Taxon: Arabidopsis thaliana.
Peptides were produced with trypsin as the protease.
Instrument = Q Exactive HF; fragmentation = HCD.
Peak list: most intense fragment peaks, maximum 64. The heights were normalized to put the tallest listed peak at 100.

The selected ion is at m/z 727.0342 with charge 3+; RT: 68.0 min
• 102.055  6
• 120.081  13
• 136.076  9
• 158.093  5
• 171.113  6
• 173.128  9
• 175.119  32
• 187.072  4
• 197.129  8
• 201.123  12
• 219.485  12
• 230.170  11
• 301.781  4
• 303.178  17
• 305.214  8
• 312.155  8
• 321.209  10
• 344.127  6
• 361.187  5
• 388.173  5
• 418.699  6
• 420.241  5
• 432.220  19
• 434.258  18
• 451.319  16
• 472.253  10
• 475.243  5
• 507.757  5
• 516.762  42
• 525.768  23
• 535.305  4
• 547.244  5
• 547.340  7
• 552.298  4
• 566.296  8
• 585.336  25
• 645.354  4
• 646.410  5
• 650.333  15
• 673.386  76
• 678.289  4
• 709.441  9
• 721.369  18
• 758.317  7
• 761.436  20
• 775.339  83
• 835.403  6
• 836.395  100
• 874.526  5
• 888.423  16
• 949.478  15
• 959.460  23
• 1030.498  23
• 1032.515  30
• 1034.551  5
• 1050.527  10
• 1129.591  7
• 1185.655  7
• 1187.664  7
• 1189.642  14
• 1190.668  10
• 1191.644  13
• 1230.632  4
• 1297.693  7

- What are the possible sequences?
  [TMTpro]-ETDADITVAALPMDEQR
Probability correct: 0.99

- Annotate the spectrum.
  y1 (175.12), y2 (303.18), y3 (432.22), y4 (547.24), y5 (678.29), y6 (775.34), y6++ (388.17), y7 (888.42), y8 (959.46), y9 (1030.50), b1 (434.26), b2 (535.31), b3 (650.33), b4 (721.37), b5 (836.40), b6 (949.48), b7 (1050.53), y1-NH3 (158.09), y6-NH3 (758.32), b7-H2O (1032.52), int VA (171.11), int TV-CO (173.13), int DA (187.07), int TV (201.12), int PMD (344.13), Imm-E (102.06), intact tag (305.21)

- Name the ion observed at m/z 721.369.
  Ion b4 is the peak at m/z 721.369: the first 4 residues (ETDA), charge 1+.